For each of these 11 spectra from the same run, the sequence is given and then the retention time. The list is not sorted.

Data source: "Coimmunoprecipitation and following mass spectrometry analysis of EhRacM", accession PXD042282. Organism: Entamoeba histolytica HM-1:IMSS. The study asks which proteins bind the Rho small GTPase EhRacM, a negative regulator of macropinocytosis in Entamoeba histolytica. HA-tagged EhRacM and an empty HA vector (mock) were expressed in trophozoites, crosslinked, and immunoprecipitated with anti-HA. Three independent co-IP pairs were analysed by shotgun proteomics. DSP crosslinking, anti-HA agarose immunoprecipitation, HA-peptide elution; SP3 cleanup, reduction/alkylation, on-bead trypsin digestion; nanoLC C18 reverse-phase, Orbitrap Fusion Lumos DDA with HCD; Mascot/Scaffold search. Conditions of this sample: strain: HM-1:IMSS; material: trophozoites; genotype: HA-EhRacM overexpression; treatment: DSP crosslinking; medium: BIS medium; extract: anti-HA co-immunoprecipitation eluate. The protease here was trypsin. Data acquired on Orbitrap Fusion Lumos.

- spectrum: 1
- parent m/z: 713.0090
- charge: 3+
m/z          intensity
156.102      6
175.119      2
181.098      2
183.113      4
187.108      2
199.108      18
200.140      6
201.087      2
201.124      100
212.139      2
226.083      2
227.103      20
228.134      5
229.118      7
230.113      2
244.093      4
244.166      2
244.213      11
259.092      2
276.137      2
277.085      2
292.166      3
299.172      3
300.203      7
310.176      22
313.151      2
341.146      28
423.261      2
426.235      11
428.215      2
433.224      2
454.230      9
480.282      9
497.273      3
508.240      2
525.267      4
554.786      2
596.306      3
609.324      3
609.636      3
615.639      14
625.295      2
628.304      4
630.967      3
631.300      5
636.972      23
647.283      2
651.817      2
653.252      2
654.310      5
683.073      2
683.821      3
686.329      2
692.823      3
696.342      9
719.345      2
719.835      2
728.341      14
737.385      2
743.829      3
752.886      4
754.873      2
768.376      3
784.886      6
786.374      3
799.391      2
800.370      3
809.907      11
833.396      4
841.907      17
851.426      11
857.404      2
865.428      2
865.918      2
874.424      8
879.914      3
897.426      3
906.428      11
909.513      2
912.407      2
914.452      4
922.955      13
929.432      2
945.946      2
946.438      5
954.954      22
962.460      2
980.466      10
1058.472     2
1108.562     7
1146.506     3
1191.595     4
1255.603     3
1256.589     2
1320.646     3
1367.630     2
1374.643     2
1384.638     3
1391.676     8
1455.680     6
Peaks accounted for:
- y2 +YK, 310.176
- y3 +I, 423.261
- y4 +G, 480.282
- y5 +E, 609.324
- y6 +Q, 737.385
- y7 +N, 851.426
- y8 +E, 980.466
- y9 +K, 1108.562
- y9++, 554.786
- y10 +M(ox), 1255.603
- y10++, 628.304
- y11 +E, 1384.638
- y11++, 692.823
- y12 +A, 1455.680
- y12++, 728.341
- y13++ +I, 784.886
- y14++ +N, 841.907
- y15++ +E, 906.428
- y16++ +P, 954.954
- y16+++, 636.972
- b2 +DI, 229.118
- y2-H2O, 292.166
- y8-H2O, 962.460
- y10-CH4SO, 1191.595
- y10-CH4SO++, 596.306
- y11-CH4SO, 1320.646
- y11-H2O++, 683.821
- y12-CH4SO, 1391.676
- y12-CH4SO++, 696.342
- y12-H2O++, 719.345
- y12-NH3++, 719.835
- y13-CH4SO++, 752.886
- y14-CH4SO++, 809.907
- y14-NH3++, 833.396
- y15-CH4SO++, 874.424
- y15-H2O++, 897.426
- y16-CH4SO++, 922.955
- y16-H2O++, 945.946
- y16-NH3++, 946.438
- a2, 201.124
- internal PE-CO, 199.108
- internal NI-CO, 200.140
- internal AE, 201.087
- internal EN-H2O, 226.083
- internal PE, 227.103
- internal NI, 228.134
- internal EN, 244.093
- internal M(ox)K, 276.137
- internal EM(ox), 277.085
- internal NIA, 299.172
- internal PEN, 341.146
- internal ENIA, 428.215
- internal IPEN, 454.230
- internal PENIA, 525.267
- internal PENIAE, 654.310
Putative peptide: DIPENIAEM(ox)KENQEGIYK
Estimated confidence: 99%
Alternatives: nothing close
Eluted at 50.9 min

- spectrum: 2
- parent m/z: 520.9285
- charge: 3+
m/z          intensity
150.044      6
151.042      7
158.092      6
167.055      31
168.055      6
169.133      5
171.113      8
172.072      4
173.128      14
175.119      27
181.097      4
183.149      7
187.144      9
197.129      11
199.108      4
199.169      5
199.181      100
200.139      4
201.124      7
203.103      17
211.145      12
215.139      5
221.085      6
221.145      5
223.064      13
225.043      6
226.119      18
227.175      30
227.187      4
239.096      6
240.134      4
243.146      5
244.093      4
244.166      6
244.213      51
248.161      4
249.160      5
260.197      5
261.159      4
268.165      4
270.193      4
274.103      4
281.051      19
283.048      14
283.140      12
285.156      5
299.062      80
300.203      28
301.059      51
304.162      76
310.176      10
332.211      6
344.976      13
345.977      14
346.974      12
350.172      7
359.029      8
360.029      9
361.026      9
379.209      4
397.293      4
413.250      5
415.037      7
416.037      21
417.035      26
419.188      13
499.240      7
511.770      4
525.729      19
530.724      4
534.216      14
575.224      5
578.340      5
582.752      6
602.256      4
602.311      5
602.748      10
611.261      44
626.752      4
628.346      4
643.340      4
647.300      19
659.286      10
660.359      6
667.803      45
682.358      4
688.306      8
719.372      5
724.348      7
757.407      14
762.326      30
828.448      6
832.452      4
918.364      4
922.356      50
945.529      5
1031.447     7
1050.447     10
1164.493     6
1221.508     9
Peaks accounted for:
- y1 +R, 175.119
- y2 +E, 304.162
- y3 +D, 419.188
- y4 +D, 534.216
- y5 +L, 647.300
- y6 +D, 762.326
- y7 +C(cam), 922.356
- y8 +K, 1050.447
- y8++, 525.729
- y9 +N, 1164.493
- y9++, 582.752
- y10 +G, 1221.508
- y10++, 611.261
- y11++ +I, 667.803
- y12++ +L, 724.348
- b2 +LL, 227.175
- y1-NH3, 158.092
- y10-H2O++, 602.256
- y10-NH3++, 602.748
- y11-NH3++, 659.286
- a2, 199.181
- internal IG, 171.113
- internal GN, 172.072
- internal NK, 243.146
- internal IGN, 285.156
- internal IGNK, 413.250
Putative peptide: LLIGNKC(cam)DLDDER
Estimated confidence: 99%
Alternatives: nothing close
Eluted at 46.2 min

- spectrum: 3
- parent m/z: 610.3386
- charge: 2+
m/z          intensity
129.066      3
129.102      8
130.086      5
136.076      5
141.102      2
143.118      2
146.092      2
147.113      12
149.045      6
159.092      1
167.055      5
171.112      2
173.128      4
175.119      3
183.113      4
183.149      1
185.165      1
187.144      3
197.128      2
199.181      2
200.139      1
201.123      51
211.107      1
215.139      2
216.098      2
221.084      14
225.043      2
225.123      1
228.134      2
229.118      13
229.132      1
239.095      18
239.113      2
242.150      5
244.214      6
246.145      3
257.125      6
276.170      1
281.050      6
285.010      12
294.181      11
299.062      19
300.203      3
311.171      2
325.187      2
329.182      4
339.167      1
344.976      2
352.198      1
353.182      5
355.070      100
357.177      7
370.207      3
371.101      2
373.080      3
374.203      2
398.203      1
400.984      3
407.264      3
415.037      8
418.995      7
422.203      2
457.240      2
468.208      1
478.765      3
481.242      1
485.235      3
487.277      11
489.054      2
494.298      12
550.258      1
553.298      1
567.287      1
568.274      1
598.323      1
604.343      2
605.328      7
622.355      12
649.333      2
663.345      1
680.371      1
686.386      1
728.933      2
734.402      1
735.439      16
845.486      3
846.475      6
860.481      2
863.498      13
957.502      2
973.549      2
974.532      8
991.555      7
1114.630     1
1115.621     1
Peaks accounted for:
- y1 +K, 147.113
- y2 +F, 294.181
- y3 +L, 407.264
- y4 +S, 494.298
- y5 +Q, 622.355
- y6 +I, 735.439
- y7 +Q, 863.498
- y8 +Q, 991.555
- b2 +DL, 229.118
- b3 +Q, 357.177
- b4 +Q, 485.235
- b5 +I, 598.323
- y1-H2O, 129.102
- y1-NH3, 130.086
- y2-H2O, 276.170
- y5-H2O, 604.343
- y5-NH3, 605.328
- y7-H2O, 845.486
- y7-NH3, 846.475
- y8-H2O, 973.549
- y8-NH3, 974.532
- y8-H2O++, 487.277
- b2-H2O, 211.107
- b3-H2O, 339.167
- b4-NH3, 468.208
- a2, 201.123
- a3, 329.182
- a4, 457.240
- internal LQQ, 370.207
Putative peptide: DLQQIQSLFK
Estimated confidence: 99%
Alternatives: nothing close
Eluted at 76.3 min

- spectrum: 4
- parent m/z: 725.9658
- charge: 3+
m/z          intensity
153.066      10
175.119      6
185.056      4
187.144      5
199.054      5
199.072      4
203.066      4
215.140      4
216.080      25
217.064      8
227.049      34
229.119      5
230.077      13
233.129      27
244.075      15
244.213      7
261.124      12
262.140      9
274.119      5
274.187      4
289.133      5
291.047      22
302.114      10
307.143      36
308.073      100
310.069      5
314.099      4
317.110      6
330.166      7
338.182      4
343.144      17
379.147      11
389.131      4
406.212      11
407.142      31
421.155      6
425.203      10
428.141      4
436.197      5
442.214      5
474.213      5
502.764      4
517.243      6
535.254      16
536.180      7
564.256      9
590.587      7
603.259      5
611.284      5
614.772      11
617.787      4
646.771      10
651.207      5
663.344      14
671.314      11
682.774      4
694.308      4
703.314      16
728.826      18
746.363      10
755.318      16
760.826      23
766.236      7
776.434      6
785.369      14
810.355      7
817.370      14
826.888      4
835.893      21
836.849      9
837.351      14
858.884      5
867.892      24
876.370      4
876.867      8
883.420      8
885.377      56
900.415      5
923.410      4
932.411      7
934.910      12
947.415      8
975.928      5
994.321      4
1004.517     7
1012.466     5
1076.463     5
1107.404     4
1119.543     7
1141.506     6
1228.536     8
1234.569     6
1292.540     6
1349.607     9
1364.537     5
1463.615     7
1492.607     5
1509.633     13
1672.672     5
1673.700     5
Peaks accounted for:
- y2 +C(cam)K, 307.143
- y3 +V, 406.212
- y4 +E, 535.254
- y5 +K, 663.344
- y6 +L, 776.434
- y8 +NN, 1004.517
- y8++, 502.764
- y9 +D, 1119.543
- y10 +D, 1234.569
- y10++, 617.787
- y11 +D, 1349.607
- y12 +C(cam), 1509.633
- y12++, 755.318
- y13++ +Y, 836.849
- y14++ +P, 885.377
- y14+++, 590.587
- y15++ +V, 934.910
- b2 +C(cam)M(ox), 308.073
- b3 +V, 407.142
- y2-H2O, 289.133
- y4-H2O, 517.243
- y12-NH3, 1492.607
- y14-H2O++, 876.370
- y14-NH3++, 876.867
- b2-CH4SO, 244.075
- b3-CH4SO, 343.144
- b3-H2O, 389.131
- b5-CH4SO, 603.259
- a3, 379.147
- internal PYC(cam), 421.155
- internal PYC(cam)D, 536.180
- internal PYC(cam)DD, 651.207
- internal PYC(cam)DDD, 766.236
- y13++ 13C, 837.351
Putative peptide: C(cam)M(ox)VPYC(cam)DDDNNLKEVC(cam)K
Estimated confidence: 99%
Alternatives: nothing close
Eluted at 44.5 min

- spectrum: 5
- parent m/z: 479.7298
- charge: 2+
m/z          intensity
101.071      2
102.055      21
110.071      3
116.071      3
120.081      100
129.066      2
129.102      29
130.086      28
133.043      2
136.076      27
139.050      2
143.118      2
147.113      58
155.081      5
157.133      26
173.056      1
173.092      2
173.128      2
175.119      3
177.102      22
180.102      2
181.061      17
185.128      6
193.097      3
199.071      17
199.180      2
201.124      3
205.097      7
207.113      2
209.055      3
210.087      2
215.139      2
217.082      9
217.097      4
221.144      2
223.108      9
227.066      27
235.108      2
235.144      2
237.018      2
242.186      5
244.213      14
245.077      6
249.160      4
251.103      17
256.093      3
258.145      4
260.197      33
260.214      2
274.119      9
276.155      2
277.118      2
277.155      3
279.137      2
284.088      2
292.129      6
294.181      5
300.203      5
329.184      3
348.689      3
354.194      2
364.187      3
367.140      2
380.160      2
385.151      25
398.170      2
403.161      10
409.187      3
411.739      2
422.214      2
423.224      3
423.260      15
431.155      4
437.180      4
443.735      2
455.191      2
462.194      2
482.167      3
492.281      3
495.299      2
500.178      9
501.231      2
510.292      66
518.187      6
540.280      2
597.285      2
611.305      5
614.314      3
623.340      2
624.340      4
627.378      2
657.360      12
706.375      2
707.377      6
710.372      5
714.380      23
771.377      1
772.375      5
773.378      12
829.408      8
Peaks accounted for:
- y1 +K, 147.113
- y2 +L, 260.197
- y3 +Y, 423.260
- y4 +S, 510.292
- y5 +F, 657.360
- y5++, 329.184
- y6 +G, 714.380
- y7 +D, 829.408
- b2 +ED, 245.077
- y1-H2O, 129.102
- y1-NH3, 130.086
- y2-H2O, 242.186
- y4-H2O, 492.281
- y6-H2O++, 348.689
- b2-H2O, 227.066
- b3-H2O, 284.088
- b4-H2O, 431.155
- b5-H2O, 518.187
- a1, 102.055
- a2, 217.082
- internal DG, 173.056
- internal GF-CO, 177.102
- internal GF, 205.097
- internal FS-CO, 207.113
- internal FS-H2O, 217.097
- internal SY-CO, 223.108
- internal FS, 235.108
- internal YL-CO, 249.160
- internal SY, 251.103
- internal GFS-H2O, 274.119
- internal YL, 277.155
- internal GFS, 292.129
- internal SYL, 364.187
- internal FSY-H2O, 380.160
- internal FSY, 398.170
- internal GFSY, 455.191
- immonium F, 120.081
- immonium Y, 136.076
Putative peptide: EDGFSYLK
Estimated confidence: 99%
Alternatives: nothing close
Eluted at 52.9 min

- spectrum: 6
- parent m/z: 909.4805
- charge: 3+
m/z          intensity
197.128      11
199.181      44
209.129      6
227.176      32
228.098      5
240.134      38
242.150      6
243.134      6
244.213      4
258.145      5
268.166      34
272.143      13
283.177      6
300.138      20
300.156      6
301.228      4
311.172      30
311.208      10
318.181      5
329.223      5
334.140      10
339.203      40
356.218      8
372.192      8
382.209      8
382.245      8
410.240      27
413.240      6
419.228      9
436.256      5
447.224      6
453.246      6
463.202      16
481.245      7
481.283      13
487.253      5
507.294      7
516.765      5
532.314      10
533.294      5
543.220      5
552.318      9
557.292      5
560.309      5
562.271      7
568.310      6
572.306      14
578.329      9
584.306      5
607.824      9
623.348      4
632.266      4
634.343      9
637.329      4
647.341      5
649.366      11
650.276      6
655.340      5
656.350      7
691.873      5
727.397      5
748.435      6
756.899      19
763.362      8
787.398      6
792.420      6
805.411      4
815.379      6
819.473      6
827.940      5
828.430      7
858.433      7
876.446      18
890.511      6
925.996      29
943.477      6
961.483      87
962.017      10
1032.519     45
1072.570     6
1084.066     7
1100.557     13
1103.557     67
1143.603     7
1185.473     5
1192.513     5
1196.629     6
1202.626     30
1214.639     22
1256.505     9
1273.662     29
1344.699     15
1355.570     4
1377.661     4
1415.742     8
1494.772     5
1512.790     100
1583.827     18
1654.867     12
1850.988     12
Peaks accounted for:
- y4, 533.294
- y5 +T, 634.343
- y8 +PTE, 961.483
- y8++, 481.245
- y9 +A, 1032.519
- y9++, 516.765
- y10 +A, 1103.557
- y11 +V, 1202.626
- y12 +A, 1273.662
- y12++, 637.329
- y13 +A, 1344.699
- y14 +A, 1415.742
- y15 +P, 1512.790
- y15++, 756.899
- y16 +A, 1583.827
- y16++, 792.420
- y17 +A, 1654.867
- y17++, 827.940
- y19 +PV, 1850.988
- y19++, 925.996
- y23++, 1084.066
- b2 +LL, 227.176
- b3 +E, 356.218
- b4 +G, 413.240
- b5 +F, 560.309
- b6 +S, 647.341
- b8 +SA, 805.411
- b9 +A, 876.446
- b11 +PV, 1072.570
- b12 +A, 1143.603
- b13 +A, 1214.639
- y2-H2O, 258.145
- y8-H2O, 943.477
- y15-H2O, 1494.772
- b8-H2O, 787.398
- b9-H2O, 858.433
- b13-H2O, 1196.629
- a2, 199.181
- a5, 532.314
- internal PV, 197.128
- internal AAP, 240.134
- internal VAA, 242.150
- internal LE, 243.134
- internal APV, 268.166
- internal LEG, 300.156
- internal AAPA, 311.172
- internal EGF, 334.140
- internal AAPV, 339.203
- internal PAAAV, 410.240
- internal PVAAP, 436.256
- internal LEGF, 447.224
- internal PVAAPA, 507.294
- internal PTETK, 557.292
Putative peptide: LLEGFSSAAPVAAPAAAVAAPTETKEEK
Estimated confidence: 99%
Alternatives: nothing close
Eluted at 64.6 min

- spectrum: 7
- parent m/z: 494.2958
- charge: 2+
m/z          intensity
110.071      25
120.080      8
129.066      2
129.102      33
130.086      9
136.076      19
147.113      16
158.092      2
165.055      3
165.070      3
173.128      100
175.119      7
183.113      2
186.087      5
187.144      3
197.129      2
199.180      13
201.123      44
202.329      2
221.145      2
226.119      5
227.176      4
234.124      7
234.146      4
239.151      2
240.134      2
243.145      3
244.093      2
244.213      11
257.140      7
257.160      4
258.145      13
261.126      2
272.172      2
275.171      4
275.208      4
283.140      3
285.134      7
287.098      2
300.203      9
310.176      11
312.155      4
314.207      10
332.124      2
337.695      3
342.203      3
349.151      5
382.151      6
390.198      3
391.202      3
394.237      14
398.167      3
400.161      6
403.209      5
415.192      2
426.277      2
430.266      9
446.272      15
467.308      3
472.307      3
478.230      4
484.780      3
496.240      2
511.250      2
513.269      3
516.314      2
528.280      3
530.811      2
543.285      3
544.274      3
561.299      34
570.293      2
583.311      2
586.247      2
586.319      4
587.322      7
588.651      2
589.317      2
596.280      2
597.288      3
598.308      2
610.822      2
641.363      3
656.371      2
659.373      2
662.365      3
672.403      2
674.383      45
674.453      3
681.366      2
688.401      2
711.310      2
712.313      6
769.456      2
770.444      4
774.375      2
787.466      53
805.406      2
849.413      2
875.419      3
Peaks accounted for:
- y1 +K, 147.113
- y2 +K, 275.208
- y4 +GN, 446.272
- y5 +D, 561.299
- y6 +I, 674.383
- y6++, 337.695
- y7 +I, 787.466
- y7++, 394.237
- b2 +SI, 201.123
- b3 +I, 314.207
- y1-H2O, 129.102
- y1-NH3, 130.086
- y5-H2O, 543.285
- y5-NH3, 544.274
- y6-H2O, 656.371
- y7-H2O, 769.456
- y7-NH3, 770.444
- b2-H2O, 183.113
- a2, 173.128
- internal II-CO, 199.180
- internal II, 227.176
- internal NK, 243.145
- internal DGN, 287.098
- internal IID, 342.203
- internal DGNK, 415.192
Putative peptide: SIIIDGNKK
Estimated confidence: 99%
Alternatives: nothing close
Likely co-fragmented peptide: HFDPVDQK, 2+, precursor 493.24. Ions: y2 275.171, b2 285.134, y3 390.198, b3 400.161, y5 586.319, b5 596.280, b6 711.310
Eluted at 28.8 min

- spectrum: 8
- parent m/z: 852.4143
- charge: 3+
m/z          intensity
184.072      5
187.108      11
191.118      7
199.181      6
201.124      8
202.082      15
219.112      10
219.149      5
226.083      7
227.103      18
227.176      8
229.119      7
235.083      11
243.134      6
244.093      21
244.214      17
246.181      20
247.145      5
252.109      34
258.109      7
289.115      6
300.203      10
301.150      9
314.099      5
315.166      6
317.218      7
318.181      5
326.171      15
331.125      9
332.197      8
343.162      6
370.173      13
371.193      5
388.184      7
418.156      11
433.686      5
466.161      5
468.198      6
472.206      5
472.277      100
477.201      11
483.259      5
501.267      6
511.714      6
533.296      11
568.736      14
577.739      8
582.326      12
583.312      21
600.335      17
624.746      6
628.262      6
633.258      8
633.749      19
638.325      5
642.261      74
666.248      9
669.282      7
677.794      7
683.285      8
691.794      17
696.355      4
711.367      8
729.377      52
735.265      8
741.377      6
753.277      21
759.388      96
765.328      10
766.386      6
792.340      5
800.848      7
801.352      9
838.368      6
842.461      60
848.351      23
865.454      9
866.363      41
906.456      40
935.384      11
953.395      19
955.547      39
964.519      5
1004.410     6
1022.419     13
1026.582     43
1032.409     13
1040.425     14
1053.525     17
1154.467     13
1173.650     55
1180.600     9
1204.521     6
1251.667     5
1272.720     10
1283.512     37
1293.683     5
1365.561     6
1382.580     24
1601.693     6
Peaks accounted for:
- y2 +VK, 246.181
- y4 +PE, 472.277
- y5 +Q, 600.335
- y6 +E, 729.377
- y7 +L, 842.461
- y8 +L, 955.547
- y9 +A, 1026.582
- y10 +F, 1173.650
- y11 +V, 1272.720
- b2 +NH, 252.109
- b6, 666.248
- b7 +S, 753.277
- b8 +I, 866.363
- b8++, 433.686
- b9 +S, 953.395
- b9++, 477.201
- b10 +S, 1040.425
- b11 +N, 1154.467
- b11++, 577.739
- b12 +E, 1283.512
- b12++, 642.261
- b13 +V, 1382.580
- b13++, 691.794
- b14++ +F, 765.328
- b15++ +A, 800.848
- y5-H2O, 582.326
- y5-NH3, 583.312
- y6-H2O, 711.367
- b2-NH3, 235.083
- b7-H2O, 735.265
- b8-H2O, 848.351
- b9-H2O, 935.384
- b9-H2O++, 468.198
- b10-H2O, 1022.419
- b10-H2O++, 511.714
- b11-H2O++, 568.736
- b12-H2O++, 633.258
- b12-NH3++, 633.749
- b13-NH3, 1365.561
- b13-NH3++, 683.285
- b15-NH3++, 792.340
- a8, 838.368
- internal SN-H2O, 184.072
- internal FA-CO, 191.118
- internal LL-CO, 199.181
- internal SI, 201.124
- internal SN, 202.082
- internal FA, 219.112
- internal VF-CO, 219.149
- internal NE-H2O, 226.083
- internal PE, 227.103
- internal LL, 227.176
- internal EV, 229.119
- internal LE, 243.134
- internal NE, 244.093
- internal VF, 247.145
- internal EQ, 258.109
- internal SSN, 289.115
- internal VFA, 318.181
- internal PEV, 326.171
- internal SNE, 331.125
- internal FAL, 332.197
- internal NEV, 343.162
- internal LEQ, 371.193
- internal SSNE, 418.156
- b15++ 13C, 801.352
Putative peptide: NHPDSDSISSNEVFALLEQPEVK
Estimated confidence: 99%
Alternatives: nothing close
Eluted at 77.4 min

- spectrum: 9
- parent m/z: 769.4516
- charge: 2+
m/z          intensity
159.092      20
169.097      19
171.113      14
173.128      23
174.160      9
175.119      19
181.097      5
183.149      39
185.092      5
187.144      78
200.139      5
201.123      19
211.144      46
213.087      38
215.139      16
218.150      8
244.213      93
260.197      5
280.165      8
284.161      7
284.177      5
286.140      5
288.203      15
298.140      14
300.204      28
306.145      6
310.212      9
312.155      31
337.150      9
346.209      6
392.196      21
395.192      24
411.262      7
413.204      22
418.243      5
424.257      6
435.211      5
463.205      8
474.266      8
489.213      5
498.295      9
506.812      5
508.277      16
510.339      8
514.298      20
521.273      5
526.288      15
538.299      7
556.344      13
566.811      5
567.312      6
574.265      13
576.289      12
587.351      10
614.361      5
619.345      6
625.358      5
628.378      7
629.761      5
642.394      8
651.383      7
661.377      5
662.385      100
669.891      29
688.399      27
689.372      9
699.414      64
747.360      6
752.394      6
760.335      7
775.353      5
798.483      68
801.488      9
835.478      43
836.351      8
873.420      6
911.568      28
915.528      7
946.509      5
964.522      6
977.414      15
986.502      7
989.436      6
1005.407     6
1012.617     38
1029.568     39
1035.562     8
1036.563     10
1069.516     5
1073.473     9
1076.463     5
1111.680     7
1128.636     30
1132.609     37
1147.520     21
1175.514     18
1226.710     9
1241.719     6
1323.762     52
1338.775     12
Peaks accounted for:
- y1 +R, 175.119
- y2 +L, 288.203
- y4 +PE, 514.298
- y5 +K, 642.394
- y6 +G, 699.414
- y7 +V, 798.483
- y8 +I, 911.568
- y9 +T, 1012.617
- y9++, 506.812
- y10 +V, 1111.680
- y10++, 556.344
- y11 +D, 1226.710
- y12 +P, 1323.762
- y12++, 662.385
- b2 +TI, 215.139
- b5 +PDV, 526.288
- y9-NH3++, 498.295
- b5-H2O, 508.277
- a2, 187.144
- internal PDV, 312.155
- internal PDVT, 413.204
- internal PDVTIV, 625.358
Putative peptide: TIPDVTIVGKPELR
Estimated confidence: 99%
Alternatives: nothing close
Eluted at 59.6 min

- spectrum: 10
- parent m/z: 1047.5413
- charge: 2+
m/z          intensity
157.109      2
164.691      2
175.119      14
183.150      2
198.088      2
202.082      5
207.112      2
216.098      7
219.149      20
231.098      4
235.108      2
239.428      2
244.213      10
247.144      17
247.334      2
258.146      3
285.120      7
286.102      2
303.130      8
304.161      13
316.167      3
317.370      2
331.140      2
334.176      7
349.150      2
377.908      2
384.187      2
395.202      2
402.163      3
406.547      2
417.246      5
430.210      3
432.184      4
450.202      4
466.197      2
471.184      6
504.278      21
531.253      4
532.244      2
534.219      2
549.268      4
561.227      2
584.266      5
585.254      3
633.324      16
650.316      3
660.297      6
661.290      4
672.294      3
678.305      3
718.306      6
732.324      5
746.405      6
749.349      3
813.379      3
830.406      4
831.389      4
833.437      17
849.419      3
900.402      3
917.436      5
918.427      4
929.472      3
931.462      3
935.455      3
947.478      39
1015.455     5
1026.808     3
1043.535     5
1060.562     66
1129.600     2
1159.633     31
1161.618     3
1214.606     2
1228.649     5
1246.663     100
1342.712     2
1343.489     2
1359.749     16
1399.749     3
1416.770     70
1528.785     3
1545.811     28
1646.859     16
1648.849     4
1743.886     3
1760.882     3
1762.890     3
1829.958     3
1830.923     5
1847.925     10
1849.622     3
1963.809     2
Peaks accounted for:
- y1 +R, 175.119
- y2 +E, 304.161
- y3 +I, 417.246
- y4 +S, 504.278
- y5 +E, 633.324
- y6 +I, 746.405
- y7 +S, 833.437
- y8 +N, 947.478
- y9 +L, 1060.562
- y10 +V, 1159.633
- y11 +S, 1246.663
- y12 +L, 1359.749
- y13 +G, 1416.770
- y14 +E, 1545.811
- y15 +T, 1646.859
- y17 +SN, 1847.925
- b2 +VF, 247.144
- b3 +S, 334.176
- b5 +NT, 549.268
- b6 +E, 678.305
- b9 +GLS, 935.455
- y1-H2O, 157.109
- y8-H2O, 929.472
- y9-NH3, 1043.535
- y11-H2O, 1228.649
- y12-NH3, 1342.712
- y13-NH3, 1399.749
- y14-NH3, 1528.785
- y16-NH3, 1743.886
- y17-NH3, 1830.923
- b3-H2O, 316.167
- b4-H2O, 430.210
- b5-H2O, 531.253
- b5-NH3, 532.244
- b6-H2O, 660.297
- b7-NH3, 718.306
- b8-H2O, 830.406
- b8-NH3, 831.389
- b9-H2O, 917.436
- b9-NH3, 918.427
- a2, 219.149
- a6, 650.316
- internal NT-H2O, 198.088
- internal SN, 202.082
- internal FS-CO, 207.112
- internal NT, 216.098
- internal TE, 231.098
- internal FS, 235.108
- internal GLS, 258.146
- internal SNT-H2O, 285.120
- internal SNT, 303.130
- internal FSN-H2O, 331.140
- internal FSN, 349.150
- internal NTEG, 402.163
Putative peptide: VFSNTEGLSVLNSIESIER
Estimated confidence: 99%
Alternatives: nothing close
Eluted at 84.0 min

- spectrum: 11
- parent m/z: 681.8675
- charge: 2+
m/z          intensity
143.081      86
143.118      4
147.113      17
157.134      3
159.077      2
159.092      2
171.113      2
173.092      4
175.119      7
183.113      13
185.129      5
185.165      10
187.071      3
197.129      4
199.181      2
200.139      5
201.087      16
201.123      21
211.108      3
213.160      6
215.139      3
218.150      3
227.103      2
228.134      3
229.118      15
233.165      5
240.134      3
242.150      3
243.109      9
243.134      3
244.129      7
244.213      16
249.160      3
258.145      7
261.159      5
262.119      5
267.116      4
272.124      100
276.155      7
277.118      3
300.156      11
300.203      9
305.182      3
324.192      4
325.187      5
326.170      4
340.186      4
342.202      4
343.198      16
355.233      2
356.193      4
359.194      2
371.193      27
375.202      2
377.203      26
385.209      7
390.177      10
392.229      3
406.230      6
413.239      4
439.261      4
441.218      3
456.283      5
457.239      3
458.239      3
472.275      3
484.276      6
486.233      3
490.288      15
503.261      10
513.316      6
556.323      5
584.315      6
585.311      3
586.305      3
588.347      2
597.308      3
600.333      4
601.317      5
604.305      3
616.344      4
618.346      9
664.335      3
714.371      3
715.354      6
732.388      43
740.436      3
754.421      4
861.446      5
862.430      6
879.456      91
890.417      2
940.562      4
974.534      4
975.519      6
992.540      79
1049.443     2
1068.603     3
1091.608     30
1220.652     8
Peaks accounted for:
- y1 +K, 147.113
- y2 +E, 276.155
- y3 +T, 377.203
- y4 +L, 490.288
- y5 +Q, 618.346
- y6 +N, 732.388
- y7 +F, 879.456
- y8 +L, 992.540
- y9 +V, 1091.608
- y10 +E, 1220.652
- b2 +AA, 143.081
- b3 +E, 272.124
- b4 +V, 371.193
- b5 +L, 484.276
- y2-H2O, 258.145
- y3-H2O, 359.194
- y4-H2O, 472.275
- y5-H2O, 600.333
- y5-NH3, 601.317
- y6-H2O, 714.371
- y7-H2O, 861.446
- y7-NH3, 862.430
- y8-H2O, 974.534
- y8-NH3, 975.519
- a3, 244.129
- a4, 343.198
- a5, 456.283
- internal AE-CO, 173.092
- internal VL-CO, 185.165
- internal LT-H2O, 197.129
- internal AE, 201.087
- internal EV-CO, 201.123
- internal EV-H2O, 211.108
- internal VL, 213.160
- internal LT, 215.139
- internal EV, 229.118
- internal LF-CO, 233.165
- internal QL, 242.150
- internal NQ, 243.109
- internal LF, 261.159
- internal FN, 262.119
- internal AEV, 300.156
- internal EVL-H2O, 324.192
- internal EVL, 342.202
- internal NQL, 356.193
- internal LFN, 375.202
- internal FNQ, 390.177
- internal AEVL, 413.239
- internal NQLT, 457.239
- internal LFNQ, 503.261
Putative peptide: AAEVLFNQLTEK
Estimated confidence: 99%
Alternatives: nothing close
Eluted at 63.9 min